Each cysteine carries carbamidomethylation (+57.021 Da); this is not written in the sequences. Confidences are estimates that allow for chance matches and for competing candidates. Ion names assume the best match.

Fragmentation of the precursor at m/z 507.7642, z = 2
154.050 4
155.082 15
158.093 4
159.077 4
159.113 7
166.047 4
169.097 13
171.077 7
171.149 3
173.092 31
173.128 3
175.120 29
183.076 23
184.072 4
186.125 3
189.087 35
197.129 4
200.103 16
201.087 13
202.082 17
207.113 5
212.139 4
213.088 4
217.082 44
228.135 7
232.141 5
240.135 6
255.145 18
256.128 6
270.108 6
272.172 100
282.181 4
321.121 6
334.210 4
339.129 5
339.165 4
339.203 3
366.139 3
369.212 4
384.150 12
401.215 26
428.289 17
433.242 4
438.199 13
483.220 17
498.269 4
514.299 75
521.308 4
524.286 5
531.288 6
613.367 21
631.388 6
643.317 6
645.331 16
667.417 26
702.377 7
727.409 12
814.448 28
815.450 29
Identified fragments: {"y(1)": 175.120, "y(2)": 272.172, "y(3)": 401.215, "y(4)": 514.299, "y(5)": 613.367, "y(6)": 727.409, "y(7)": 814.448, "b(2)": 201.087, "y(1)-NH3": 158.093, "y(2)-NH3": 255.145, "b(2)-H2O": 183.076, "b(3)-H2O": 270.108, "b(4)-H2O": 384.150, "b(5)-H2O": 483.220, "a(2)": 173.092, "internal AS": 159.077, "internal SN-H2O": 184.072, "internal SN": 202.082, "y(7) 13C": 815.450}
Best match: EASNVLEPR 0.99
Calculated mass: 1013.5142 Da | Precursor error: -0.3 ppm | Explained intensity: 58% | Bonds covered: 7 of 8 | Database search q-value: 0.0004 | Protein: fructose-bisphosphate aldolase (ALDO2, B8BXS1) | Measured neutral mass: 1013.514 Da

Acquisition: The sample: organism: Thalassiosira pseudonana; strain: CCMP1335; material: whole cells; treatment: cobalt added (no zinc); time: log phase; medium: EDTA-buffered trace metal seawater medium. The peptides come from proteins digested with trypsin. Instrument of acquisition: Q Exactive.